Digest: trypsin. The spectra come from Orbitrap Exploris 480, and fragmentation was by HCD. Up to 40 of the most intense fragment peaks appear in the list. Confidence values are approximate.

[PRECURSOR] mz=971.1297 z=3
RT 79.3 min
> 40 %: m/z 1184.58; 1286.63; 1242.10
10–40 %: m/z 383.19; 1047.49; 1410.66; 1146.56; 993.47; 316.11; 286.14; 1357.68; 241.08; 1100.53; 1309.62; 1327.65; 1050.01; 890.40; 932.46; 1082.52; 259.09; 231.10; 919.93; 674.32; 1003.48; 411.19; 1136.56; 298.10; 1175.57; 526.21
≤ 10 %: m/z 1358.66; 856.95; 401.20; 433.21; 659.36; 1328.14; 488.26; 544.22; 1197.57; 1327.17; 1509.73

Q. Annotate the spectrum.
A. 488.26 y5; 674.32 y7 +GE; 890.40 y9 +SE; 1003.48 y10 +L; 1286.63 y13 +PSV; 1357.68 y14 +A; 919.93 y19^2; 993.47 y20^2 +F; 1050.01 y21^2 +L; 1100.53 y22^2 +T; 1184.58 y24^2 +PA; 1242.10 y25^2 +D; 259.09 b2 +EE; 316.11 b3 +G; 544.22 b5 +ID; 1175.57 y24-H2O^2; 241.08 b2-H2O; 298.10 b3-H2O; 411.19 b4-H2O; 526.21 b5-H2O; 231.10 a2; 286.14 int. GID; 383.19 int. GIDP

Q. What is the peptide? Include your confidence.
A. EEGIDPATLFTGEGHAPSVLSEGEGQAGR
Conf.: high, 99%

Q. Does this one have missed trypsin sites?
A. Missed cleavages: none.

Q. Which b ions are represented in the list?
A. b2, b3 and b5.

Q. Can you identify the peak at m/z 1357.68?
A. The ion y14 accounts for m/z 1357.68: the last 14 residues (APSVLSEGEGQAGR), charge 1+.

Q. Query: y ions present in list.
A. y5, y7, y9, y10, y13, y14, y19, y20, y21, y22, y24 and y25.